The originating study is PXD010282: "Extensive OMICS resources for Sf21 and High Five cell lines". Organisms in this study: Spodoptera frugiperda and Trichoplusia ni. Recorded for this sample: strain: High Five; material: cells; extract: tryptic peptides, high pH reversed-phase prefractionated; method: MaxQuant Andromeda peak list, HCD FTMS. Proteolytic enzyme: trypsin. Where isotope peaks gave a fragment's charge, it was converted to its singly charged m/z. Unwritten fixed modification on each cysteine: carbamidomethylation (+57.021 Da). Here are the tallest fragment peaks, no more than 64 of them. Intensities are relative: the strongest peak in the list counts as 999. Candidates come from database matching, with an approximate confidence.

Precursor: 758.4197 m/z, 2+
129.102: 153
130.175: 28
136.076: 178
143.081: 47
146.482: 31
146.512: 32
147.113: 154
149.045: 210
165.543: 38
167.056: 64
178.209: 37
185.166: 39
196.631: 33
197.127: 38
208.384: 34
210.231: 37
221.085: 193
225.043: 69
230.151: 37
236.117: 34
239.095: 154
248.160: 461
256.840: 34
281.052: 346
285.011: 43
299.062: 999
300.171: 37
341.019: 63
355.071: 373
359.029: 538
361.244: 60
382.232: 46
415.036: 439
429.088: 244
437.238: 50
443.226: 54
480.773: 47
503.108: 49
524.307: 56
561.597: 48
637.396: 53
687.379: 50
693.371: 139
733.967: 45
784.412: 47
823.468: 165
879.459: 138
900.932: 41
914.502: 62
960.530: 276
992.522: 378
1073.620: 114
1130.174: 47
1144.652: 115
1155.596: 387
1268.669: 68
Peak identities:
m/z 147.113: y1 +K
m/z 248.160: y2 +T
m/z 361.244: y3 +I
m/z 524.307: y4 +Y
m/z 637.396: y5 +L
m/z 823.468: y6 +W
m/z 960.530: y7 +H
m/z 480.773: y7++
m/z 1073.620: y8 +L
m/z 1144.652: y9 +A
m/z 687.379: y11++ +TQ
m/z 143.081: b2 +AA
m/z 443.226: b5 +TQA
m/z 693.371: b7 +LH
m/z 879.459: b8 +W
m/z 992.522: b9 +L
m/z 1155.596: b10 +Y
m/z 1268.669: b11 +I
m/z 129.102: y1-H2O
m/z 230.151: y2-H2O
m/z 136.076: immonium Y
Candidate sequences:
- AATQALHWLYITK (confidence 0.99)
Elemental formula: C72H110N18O18 | Monoisotopic mass: 1514.8245 Da | Intensity explained: 40% | Protein: ATP-dependent RNA helicase DHX30-like (LOC113499703, A0A7E5W767) | Position in protein: 165-177 | Organism: Trichoplusia ni | Order not fixed by the main ion series: T3-Q4